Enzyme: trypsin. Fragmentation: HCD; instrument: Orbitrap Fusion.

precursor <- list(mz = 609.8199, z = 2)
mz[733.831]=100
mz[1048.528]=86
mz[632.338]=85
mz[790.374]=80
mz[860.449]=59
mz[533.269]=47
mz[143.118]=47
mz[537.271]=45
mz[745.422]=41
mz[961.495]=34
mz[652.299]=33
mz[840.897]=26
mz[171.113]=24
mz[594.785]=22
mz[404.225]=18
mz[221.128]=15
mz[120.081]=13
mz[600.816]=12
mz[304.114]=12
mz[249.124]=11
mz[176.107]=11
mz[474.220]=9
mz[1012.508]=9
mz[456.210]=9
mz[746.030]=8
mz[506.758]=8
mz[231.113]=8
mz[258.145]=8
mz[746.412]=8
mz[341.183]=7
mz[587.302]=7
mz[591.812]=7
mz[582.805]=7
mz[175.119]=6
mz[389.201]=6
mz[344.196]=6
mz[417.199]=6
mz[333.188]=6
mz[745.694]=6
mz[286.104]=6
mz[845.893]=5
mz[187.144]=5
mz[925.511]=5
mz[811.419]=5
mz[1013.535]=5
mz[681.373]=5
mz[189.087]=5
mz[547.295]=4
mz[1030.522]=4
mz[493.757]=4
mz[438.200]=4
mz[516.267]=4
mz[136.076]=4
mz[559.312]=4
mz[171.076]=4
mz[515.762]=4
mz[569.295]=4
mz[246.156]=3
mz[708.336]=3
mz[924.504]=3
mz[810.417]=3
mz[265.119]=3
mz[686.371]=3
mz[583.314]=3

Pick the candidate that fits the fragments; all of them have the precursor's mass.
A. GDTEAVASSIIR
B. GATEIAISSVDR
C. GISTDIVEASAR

GISTDIVEASAR, candidate C.

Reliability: firm
Fragment matches: 175.119 = y1, 246.156 = y2, 333.188 = y3, 404.225 = y4, 533.269 = y5, 632.338 = y6, 745.422 = y7, 860.449 = y8, 961.495 = y9, 1048.528 = y10, 171.113 = b2, 258.145 = b3, 474.220 = b5, 587.302 = b6, 686.371 = b7, 1030.522 = y10-H2O, 515.762 = y10-H2O^2, 341.183 = b4-H2O, 456.210 = b5-H2O, 569.295 = b6-H2O, 143.118 = a2, 559.312 = a6, 600.816 = p-H2O^2, 171.076 = internal ST-H2O, 189.087 = internal ST, 286.104 = internal STD-H2O, 304.114 = internal STD, 417.199 = internal ISTD, 516.267 = y10-H2O^2+i